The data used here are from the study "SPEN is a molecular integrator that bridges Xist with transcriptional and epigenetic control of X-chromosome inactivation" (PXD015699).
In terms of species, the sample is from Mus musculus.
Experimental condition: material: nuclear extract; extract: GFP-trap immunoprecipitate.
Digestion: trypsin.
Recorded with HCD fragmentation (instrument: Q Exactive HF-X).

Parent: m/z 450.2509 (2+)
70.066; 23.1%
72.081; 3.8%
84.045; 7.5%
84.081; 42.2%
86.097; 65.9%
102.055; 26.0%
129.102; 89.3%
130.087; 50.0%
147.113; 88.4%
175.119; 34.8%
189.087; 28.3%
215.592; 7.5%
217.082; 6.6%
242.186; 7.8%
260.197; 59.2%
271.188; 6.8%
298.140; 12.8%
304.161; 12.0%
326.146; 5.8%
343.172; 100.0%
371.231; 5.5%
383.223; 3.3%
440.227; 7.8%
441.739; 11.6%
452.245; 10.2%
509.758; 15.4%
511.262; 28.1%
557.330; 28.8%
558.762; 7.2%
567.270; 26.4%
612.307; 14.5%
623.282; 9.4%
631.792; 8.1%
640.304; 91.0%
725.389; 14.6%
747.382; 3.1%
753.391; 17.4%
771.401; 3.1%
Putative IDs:
1) RADPAELK: 99%
Modified residues: none
Formula: C38H66N12O13
Precursor mass error: +0.0 ppm
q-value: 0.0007
From protein: Electrogenic aspartate/glutamate antiporter SLC25A13, mitochondrial (Slc25a13, Q9QXX4)
Neutral mass: 898.487 Da
Ions assigned:
70.066; 23.1% (immonium P)
72.081; 3.8% (?)
84.045; 7.5% (immonium E-H2O)
84.081; 42.2% (immonium K-NH3)
86.097; 65.9% (immonium L/I)
102.055; 26.0% (immonium E)
129.102; 89.3% (y1-H2O+)
130.087; 50.0% (y1-NH3+)
147.113; 88.4% (y1+)
175.119; 34.8% (?)
189.087; 28.3% (?)
215.592; 7.5% (?)
217.082; 6.6% (?)
242.186; 7.8% (y2-H2O+)
260.197; 59.2% (y2+)
271.188; 6.8% (?)
298.140; 12.8% (PAE internal)
304.161; 12.0% (?)
326.146; 5.8% (b3-NH3+)
343.172; 100.0% (b3+)
371.231; 5.5% (y3-H2O+)
383.223; 3.3% (?)
440.227; 7.8% (b4+)
441.739; 11.6% (parent-NH3++)
452.245; 10.2% (?)
509.758; 15.4% (?)
511.262; 28.1% (b5+)
557.330; 28.8% (y5+)
558.762; 7.2% (?)
567.270; 26.4% (?)
612.307; 14.5% (a6+)
623.282; 9.4% (b6-NH3+)
631.792; 8.1% (?)
640.304; 91.0% (b6+)
725.389; 14.6% (y7-H2O+)
747.382; 3.1% (?)
753.391; 17.4% (b7+)
771.401; 3.1% (?)